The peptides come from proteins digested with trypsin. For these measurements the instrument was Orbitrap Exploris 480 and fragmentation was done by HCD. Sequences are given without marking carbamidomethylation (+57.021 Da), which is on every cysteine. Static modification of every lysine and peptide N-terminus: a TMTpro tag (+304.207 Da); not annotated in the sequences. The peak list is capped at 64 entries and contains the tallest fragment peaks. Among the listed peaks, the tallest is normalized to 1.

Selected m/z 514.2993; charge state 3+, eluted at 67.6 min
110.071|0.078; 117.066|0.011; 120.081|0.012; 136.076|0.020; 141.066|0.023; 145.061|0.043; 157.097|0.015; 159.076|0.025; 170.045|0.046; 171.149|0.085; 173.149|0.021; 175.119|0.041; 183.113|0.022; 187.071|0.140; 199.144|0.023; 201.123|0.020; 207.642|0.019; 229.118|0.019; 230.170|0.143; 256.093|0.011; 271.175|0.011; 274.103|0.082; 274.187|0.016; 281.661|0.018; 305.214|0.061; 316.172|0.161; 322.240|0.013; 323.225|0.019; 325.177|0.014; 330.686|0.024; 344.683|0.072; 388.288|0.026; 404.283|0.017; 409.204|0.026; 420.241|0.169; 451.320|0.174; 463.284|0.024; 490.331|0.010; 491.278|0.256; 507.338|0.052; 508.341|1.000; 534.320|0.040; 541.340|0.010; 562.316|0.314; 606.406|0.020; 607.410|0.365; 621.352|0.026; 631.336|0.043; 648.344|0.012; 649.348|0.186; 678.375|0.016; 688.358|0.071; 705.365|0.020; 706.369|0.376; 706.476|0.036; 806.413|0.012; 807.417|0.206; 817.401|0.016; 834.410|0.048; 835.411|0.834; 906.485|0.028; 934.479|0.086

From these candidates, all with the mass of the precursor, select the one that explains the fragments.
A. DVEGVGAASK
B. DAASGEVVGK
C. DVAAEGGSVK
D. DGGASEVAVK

Best fit: B
Matched fragment ions of the b and y series: 4 for A, 11 for B, 2 for C and 2 for D.

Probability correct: 0.99
Explained peaks: internal-SG-28 at 117.066, internal-AS-18 at 141.066, internal-SG at 145.061, internal-VG at 157.097, internal-AS at 159.076, internal-VV-28 at 171.149, internal-GE at 187.071, internal-VV at 199.144, internal-EV-28 at 201.123, internal-EV at 229.118, internal-SGE-18 at 256.093, internal-SGE at 274.103, tag ion at 305.214, b1 at 420.241, y1 at 451.320, a2 at 463.284, y2-18 at 490.331, b2 at 491.278, y2 at 508.341, a3 at 534.320, b3 at 562.316, y3 at 607.410, a4 at 621.352, b4-18 at 631.336, b4 at 649.348, a5 at 678.375, b5-18 at 688.358, b5 at 706.369, y4 at 706.476, a6 at 807.417, b6-18 at 817.401, b6 at 835.411, a7 at 906.485, b7 at 934.479